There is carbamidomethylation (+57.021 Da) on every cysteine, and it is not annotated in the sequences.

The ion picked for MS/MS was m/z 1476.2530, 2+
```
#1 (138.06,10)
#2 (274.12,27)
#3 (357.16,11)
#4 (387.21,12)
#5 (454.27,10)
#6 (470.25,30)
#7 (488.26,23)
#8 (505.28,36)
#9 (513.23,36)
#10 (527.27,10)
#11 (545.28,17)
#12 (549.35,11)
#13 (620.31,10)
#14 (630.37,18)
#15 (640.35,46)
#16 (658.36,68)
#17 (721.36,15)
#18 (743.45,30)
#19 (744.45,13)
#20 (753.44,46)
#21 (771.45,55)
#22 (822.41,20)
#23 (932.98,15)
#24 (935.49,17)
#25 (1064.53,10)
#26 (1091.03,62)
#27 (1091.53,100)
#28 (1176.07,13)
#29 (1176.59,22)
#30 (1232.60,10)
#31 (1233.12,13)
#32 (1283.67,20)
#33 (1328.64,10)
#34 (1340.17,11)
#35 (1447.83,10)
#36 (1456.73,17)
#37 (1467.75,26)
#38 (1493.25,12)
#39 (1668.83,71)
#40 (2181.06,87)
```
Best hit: LCLTLGIPQATDPDKTYELTTDNMLK, 0.99
Calculated monoisotopic mass: 2950.4668 Da
Error: +8.4 ppm
Explained intensity: 85%
Cleavages seen: 15 of 25
Protein: E3 ubiquitin-protein ligase RNF213 (RNF213, Q63HN8)
Position in protein: 2377-2402
Residues whose order the peaks leave open: L1-C2, P8-D12, P13-D14, T16-Y17, N23-K26
Peak annotations:
505.28	y4+
620.31	y5+
721.36	y6+
822.41	y7+
935.49	y8+
1064.53	y9+
1328.64	y11+
1456.73	y12+
1668.83	y14+
2181.06	y19+
1091.03	y19++
1176.07	y21++
1232.60	y22++
274.12	b2+
387.21	b3+
488.26	b4+
658.36	b6+
771.45	b7+
1283.67	b12+
470.25	b4-H2O+
640.35	b6-H2O+
753.44	b7-H2O+
630.37	a6+
743.45	a7+
1467.75	p-NH3++
513.23	internal-PQATD
1091.53	y19++ iso1

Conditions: The sample derives from Homo sapiens. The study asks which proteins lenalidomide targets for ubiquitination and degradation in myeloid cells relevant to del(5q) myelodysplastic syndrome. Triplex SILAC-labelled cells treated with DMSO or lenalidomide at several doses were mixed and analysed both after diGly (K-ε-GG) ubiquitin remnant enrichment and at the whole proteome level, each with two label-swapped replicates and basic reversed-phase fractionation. Experimental condition: extract: whole proteome; method: triplex SILAC (light/medium/heavy), basic reversed-phase fractionation, Q Exactive; silac mix: light DMSO, medium lenalidomide 1 uM, heavy lenalidomide 10 uM; fraction: 19. The protease used was trypsin. Tandem mass spectra were obtained by HCD.